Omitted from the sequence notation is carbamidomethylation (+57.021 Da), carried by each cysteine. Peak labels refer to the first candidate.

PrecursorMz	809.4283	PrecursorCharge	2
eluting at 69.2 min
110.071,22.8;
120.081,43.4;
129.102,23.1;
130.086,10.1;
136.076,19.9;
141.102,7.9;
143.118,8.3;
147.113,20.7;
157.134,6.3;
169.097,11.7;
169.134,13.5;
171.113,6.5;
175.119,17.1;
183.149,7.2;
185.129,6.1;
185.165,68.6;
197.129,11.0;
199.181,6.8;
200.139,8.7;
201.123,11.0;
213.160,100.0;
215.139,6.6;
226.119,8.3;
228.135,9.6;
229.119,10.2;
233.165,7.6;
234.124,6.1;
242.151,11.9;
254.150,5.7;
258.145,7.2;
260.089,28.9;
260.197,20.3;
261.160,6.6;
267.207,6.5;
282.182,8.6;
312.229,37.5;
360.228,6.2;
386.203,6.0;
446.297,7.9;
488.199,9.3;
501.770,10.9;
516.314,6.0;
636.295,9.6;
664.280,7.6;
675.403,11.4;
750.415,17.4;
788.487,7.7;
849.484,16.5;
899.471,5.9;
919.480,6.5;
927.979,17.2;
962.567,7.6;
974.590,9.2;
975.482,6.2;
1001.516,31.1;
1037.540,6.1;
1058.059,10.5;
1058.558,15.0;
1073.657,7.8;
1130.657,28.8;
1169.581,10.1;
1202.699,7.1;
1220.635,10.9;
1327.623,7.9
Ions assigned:
147.113 y1 +K
516.314 y4 +IQQ
750.415 y6 +SF
849.484 y7 +V
962.567 y8 +I
1130.657 y10 +PA
260.089 b3 +SGD
488.199 b5 +LD
129.102 y1-H2O
130.086 y1-NH3
258.145 y2-NH3
386.203 y3-NH3
282.182 int. PAI
120.081 immonium F
Sequence: SGDLDPAIVSFIQQK
How sure: 99%
Lower-ranked matches: none close
Modified residues: none | Formula: C72H116N18O24 | Bonds covered: 7 of 14 | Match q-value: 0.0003 | Residues whose order the peaks leave open: S1-D3, L4-D5, P6-A7, S10-F11, I12-Q14
Looks chimeric with: VLVIFGGQSGEHEVSVISAASVIK [z=3] - b2 213.160, y2 260.197, b3 312.229, y4 446.297, y7 675.403, y8 788.487, y10 974.590, y11 1073.657, y12 1202.699

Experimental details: enzyme=trypsin. Data were collected with HCD fragmentation on Orbitrap Exploris 480.